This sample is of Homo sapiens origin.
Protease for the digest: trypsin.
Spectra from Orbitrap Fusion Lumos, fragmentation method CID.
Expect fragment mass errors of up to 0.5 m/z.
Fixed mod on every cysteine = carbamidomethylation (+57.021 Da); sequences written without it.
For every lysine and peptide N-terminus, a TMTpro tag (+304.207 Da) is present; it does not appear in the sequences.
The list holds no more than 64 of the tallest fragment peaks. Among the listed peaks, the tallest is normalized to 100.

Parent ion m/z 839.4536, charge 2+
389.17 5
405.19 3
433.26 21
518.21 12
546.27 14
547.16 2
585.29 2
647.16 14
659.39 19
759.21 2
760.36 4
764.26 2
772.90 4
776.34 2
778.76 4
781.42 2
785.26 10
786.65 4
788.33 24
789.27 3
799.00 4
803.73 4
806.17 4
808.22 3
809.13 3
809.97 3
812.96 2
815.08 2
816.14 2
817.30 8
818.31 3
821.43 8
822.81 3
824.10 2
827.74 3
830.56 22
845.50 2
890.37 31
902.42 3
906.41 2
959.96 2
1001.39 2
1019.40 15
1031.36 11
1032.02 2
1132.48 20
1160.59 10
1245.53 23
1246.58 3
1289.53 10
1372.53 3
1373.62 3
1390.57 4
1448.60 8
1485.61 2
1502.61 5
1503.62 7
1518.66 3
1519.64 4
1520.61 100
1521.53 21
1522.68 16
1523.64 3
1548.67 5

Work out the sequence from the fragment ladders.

The precursor's neutral mass is 1676.893 Da, given m/z 839.4536 and charge 2+.

Start at 19.018 (water plus a proton) and follow the y series from the C-terminus:
y 389.17: +370.15 = a gap, not read here
y 518.21: +129.04 = E
y 647.16: +128.95 = E
y 776.34: +129.18 = E
y 890.37: +114.03 = a mass that would fit N, or G + G
y 1019.40: +129.03 = E
y 1132.48: +113.08 = L/I
y 1245.53: +113.05 = L/I
Delta mass, final y ion to intact peptide (MH+): 432.37 = Q with the terminal +304.21

b series read N-terminus first; origin at a proton (1.007):
b1 433.26: +432.25 = Q with the terminal +304.21
b2 546.27: +113.01 = L/I
b3 659.39: +113.12 = L/I
b4 788.33: +128.94 = E
b5 845.50: +57.17 = G
b6 902.42: +56.92 = G
b7 1031.36: +128.94 = E
b8 1160.59: +129.23 = E
b9 1289.53: +128.94 = E
b10 1390.57: +101.04 = T
b11 1503.62: +113.05 = L/I
Gap between the last b ion and the whole peptide (MH+, less water): 156.27 = R

Result: QLLEGGEEETLR, 1676.891 Da (calculated). Note that the steps do not separate L from I.

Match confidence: high, 99%
Peak assignments:
y3	389.17
a1	405.19
b1	433.26
y4	518.21
b2	546.27
b2 iso1	547.16
y5	647.16
b3	659.39
a4	760.36
y6	776.34
b4	788.33
b4 iso1	789.27
prec-H2O(2+)	830.56
b5	845.50
y8	890.37
b6	902.42
y9-H2O	1001.39
y9	1019.40
b7	1031.36
y10	1132.48
b8	1160.59
y11	1245.53
y11 iso1	1246.58
b9	1289.53
b10-H2O	1372.53
b10-NH3	1373.62
b10	1390.57
b11-H2O	1485.61
b11	1503.62